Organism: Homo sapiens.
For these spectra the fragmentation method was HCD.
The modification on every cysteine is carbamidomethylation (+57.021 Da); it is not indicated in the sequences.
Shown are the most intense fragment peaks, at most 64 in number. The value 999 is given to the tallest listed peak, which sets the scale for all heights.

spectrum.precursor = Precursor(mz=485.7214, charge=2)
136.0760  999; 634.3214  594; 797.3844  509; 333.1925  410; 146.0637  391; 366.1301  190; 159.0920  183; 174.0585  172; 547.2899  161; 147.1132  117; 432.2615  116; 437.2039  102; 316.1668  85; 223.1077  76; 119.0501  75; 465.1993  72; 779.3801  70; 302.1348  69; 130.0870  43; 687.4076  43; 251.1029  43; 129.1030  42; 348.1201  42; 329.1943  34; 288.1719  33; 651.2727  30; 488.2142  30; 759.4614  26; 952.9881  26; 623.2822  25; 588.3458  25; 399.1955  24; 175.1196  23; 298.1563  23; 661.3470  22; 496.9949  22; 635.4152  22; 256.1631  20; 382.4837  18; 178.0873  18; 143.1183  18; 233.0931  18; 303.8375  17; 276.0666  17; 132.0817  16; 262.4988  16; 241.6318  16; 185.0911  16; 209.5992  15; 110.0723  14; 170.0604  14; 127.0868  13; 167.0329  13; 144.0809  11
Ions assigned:
129.1030 → y1-H2O
130.0870 → y1-NH3
136.0760 → immonium Y
146.0637 → a1
147.1132 → y1
159.0920 → immonium W
174.0585 → b1
223.1077 → int. YS-CO
233.0931 → int. YS-H2O
251.1029 → int. YS
302.1348 → int. SDV
316.1668 → y2-NH3
333.1925 → y2
348.1201 → int. YSD-H2O
366.1301 → int. YSD
399.1955 → y6^2
432.2615 → y3
465.1993 → int. YSDV
488.2142 → int. SDVW
547.2899 → y4
634.3214 → y5
779.3801 → y6-H2O
797.3844 → y6
ID: [Acetyl]-MYSDVWK (confidence 99%)
PTMs: acetylation on the N-terminus
Molecular formula: C45H63N9O13S
Matched intensity: 85%
Backbone bonds with an ion: 6 of 6
Organism: Homo sapiens
Residues the ladder does not order: none